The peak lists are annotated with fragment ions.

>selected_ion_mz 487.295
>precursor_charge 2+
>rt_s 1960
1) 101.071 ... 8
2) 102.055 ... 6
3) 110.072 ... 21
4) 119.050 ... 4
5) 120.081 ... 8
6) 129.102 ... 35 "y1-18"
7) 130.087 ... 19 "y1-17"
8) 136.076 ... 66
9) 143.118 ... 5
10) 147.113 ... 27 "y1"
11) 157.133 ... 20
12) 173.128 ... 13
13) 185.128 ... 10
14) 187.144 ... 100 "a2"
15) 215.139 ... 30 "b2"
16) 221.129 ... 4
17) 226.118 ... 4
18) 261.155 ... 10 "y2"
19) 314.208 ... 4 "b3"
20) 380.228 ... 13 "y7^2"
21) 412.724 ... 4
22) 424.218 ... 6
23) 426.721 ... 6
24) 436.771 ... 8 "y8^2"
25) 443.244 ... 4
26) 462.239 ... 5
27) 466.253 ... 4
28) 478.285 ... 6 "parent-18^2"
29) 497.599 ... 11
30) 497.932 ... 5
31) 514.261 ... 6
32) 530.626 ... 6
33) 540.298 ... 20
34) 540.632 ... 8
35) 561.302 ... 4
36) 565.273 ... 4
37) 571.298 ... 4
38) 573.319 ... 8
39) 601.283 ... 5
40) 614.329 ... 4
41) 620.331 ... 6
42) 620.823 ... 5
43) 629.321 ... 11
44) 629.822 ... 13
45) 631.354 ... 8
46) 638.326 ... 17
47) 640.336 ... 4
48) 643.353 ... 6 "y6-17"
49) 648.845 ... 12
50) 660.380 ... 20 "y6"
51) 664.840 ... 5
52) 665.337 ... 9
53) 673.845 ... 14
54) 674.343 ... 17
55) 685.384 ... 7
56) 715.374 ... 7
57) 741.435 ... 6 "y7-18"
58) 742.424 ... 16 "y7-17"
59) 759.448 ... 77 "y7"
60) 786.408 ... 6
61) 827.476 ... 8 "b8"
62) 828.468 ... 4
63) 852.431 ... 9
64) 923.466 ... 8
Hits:
* TIVVRGSNK (0.99)
Molecular formula: C41H76N14O13 | Calculated mass: 972.5716 Da | Cleavages seen: 5 of 8 | Measured neutral mass: 972.575 Da | Termini: one end was not made by the enzyme | Order not fixed by the main ion series: V4-S7

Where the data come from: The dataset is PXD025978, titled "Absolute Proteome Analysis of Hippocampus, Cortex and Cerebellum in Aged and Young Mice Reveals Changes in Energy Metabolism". Organism of origin: Mus musculus. Sample conditions: strain: C57BL/10J; extract: SDS lysate, MED FASP LysC and trypsin digest. The peptides come from proteins digested with trypsin. Instrument and fragmentation method: Q Exactive HF, HCD.